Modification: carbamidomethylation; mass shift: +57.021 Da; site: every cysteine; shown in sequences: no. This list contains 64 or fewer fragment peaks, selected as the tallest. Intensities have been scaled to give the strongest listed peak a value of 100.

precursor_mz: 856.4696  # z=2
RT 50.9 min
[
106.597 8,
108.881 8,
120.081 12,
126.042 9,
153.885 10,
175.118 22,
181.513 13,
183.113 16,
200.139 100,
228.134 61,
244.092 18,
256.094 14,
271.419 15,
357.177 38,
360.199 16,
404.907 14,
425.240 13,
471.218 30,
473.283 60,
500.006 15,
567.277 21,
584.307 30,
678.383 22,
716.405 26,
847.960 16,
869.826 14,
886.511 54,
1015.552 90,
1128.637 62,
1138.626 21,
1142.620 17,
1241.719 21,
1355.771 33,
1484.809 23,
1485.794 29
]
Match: NIENLIEGIKDLANR
Certainty: 99%
Modifications: none
Formula: C73H126N22O25
Error: -1.1 ppm
Intensity explained: 77%
Bonds covered: 10 of 14
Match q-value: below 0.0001
Precursor neutral mass: 1710.925 Da
Fragment annotation: 175.118 = y_1, 360.199 = y_3, 473.283 = y_4, 716.405 = y_6, 886.511 = y_8, 1015.552 = y_9, 1128.637 = y_10, 1241.719 = y_11, 1355.771 = y_12, 678.383 = y_12^2, 1484.809 = y_13, 228.134 = b_2, 357.177 = b_3, 471.218 = b_4, 584.307 = b_5, 567.277 = b_5-NH3, 200.139 = a_2, 847.960 = precursor-NH3^2, 244.092 = int(EN)

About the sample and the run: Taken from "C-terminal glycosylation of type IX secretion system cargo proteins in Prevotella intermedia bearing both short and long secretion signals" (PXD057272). Species of origin: Prevotella intermedia ATCC 25611 = DSM 20706. Conditions of this sample: strain: ATCC 25611; medium: brain-heart infusion and tryptic soy broth with hemin, vitamin K and cysteine; time: 24 h growth. Proteins were subjected to digestion with trypsin. Run on Orbitrap Fusion Lumos.